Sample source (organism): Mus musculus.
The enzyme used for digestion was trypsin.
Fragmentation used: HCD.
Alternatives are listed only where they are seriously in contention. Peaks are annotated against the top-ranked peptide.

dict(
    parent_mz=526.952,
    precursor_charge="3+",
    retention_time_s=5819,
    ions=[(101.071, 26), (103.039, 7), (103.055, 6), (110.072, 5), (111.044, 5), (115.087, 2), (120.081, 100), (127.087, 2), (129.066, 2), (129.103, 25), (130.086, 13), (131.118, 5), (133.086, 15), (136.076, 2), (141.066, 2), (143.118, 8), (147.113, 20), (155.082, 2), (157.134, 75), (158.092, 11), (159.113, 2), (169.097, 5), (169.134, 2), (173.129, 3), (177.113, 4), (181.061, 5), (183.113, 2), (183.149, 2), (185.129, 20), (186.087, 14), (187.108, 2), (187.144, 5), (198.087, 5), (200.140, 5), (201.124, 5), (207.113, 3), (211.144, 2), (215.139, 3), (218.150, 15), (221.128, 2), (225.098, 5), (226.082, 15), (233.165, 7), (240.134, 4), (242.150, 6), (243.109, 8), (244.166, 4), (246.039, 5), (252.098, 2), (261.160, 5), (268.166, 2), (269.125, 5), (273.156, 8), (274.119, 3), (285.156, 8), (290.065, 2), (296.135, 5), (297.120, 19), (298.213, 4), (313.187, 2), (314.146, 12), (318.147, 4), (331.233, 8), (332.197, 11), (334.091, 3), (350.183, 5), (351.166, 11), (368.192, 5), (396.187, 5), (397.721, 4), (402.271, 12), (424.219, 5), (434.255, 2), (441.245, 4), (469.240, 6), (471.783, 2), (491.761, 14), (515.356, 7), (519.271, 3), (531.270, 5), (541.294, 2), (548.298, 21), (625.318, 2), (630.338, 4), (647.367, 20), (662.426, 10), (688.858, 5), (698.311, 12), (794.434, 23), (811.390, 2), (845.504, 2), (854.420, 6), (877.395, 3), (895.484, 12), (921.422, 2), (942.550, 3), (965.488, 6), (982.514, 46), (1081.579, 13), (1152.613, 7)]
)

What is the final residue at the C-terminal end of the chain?
K = lysine.

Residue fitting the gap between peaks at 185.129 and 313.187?
They sit 128.058 apart, and that matches glutamine (Q) (residue mass 128.059).

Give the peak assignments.
mz,ion
101.07,immonium Q
120.08,immonium F
129.10,y(1)-H2O
130.09,y(1)-NH3
147.11,y(1)
157.13,a(2)
158.09,NA-CO internal
159.11,VS-CO internal
169.10,VS-H2O internal
185.13,b(2)
186.09,NA internal
187.11,VS internal
242.15,LQ internal
243.11,QN internal
285.16,NAV internal
313.19,b(3)
314.15,QNA internal
397.72,y(6)++
434.26,y(3)
491.76,y(8)++
531.27,y(4)-NH3
541.29,y(9)++
548.30,y(4)
625.32,y(11)-NH3++
630.34,y(5)-NH3
647.37,y(5)
688.86,y(12)-H2O++
794.43,y(6)
895.48,y(7)
965.49,y(8)-NH3
982.51,y(8)
1081.58,y(9)
1152.61,y(10)

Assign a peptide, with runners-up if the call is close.
ALQNAVSTFVNRMK
Confidence: 99%

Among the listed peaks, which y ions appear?
y1, y3, y4, y5, y6, y7, y8, y9 and y10.